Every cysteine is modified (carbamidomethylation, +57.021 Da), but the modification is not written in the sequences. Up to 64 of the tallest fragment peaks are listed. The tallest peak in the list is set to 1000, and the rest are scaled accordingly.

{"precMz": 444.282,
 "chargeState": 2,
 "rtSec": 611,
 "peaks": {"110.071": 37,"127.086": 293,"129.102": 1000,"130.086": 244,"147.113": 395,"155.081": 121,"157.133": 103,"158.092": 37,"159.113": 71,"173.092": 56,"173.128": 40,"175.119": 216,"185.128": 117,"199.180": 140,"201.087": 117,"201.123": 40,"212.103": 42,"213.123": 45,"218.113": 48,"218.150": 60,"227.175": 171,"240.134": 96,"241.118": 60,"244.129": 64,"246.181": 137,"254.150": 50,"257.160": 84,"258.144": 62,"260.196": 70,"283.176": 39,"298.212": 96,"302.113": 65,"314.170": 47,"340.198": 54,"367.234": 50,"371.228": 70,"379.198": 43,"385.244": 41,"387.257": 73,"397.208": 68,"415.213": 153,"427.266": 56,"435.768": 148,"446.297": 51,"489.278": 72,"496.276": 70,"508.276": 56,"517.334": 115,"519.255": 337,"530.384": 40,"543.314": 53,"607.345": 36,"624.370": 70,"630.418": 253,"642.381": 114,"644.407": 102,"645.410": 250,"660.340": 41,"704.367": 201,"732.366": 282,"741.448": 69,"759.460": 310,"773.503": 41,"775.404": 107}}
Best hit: KEISVAIK, high
Calculated mass: 886.5488 Da
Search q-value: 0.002
Fragment annotation: 129.102 is y1-H2O; 147.113 is y1; 759.460 is y7; 630.418 is y6; 130.086 is y1-NH3; 435.768 is p-NH3++; 517.334 is y5; 240.134 is b2-H2O; 371.228 is b3; 260.196 is y2; 741.448 is b7; 258.144 is b2; 241.118 is b2-NH3

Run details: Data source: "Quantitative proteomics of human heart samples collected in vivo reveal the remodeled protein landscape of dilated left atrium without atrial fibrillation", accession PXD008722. Sampled organism(s): Homo sapiens. Sample conditions: material: right atrium biopsy; clinical group: mitral valve regurgitation; fraction: 9. Protease: trypsin. Fragment spectra were generated by HCD and measured on Q Exactive.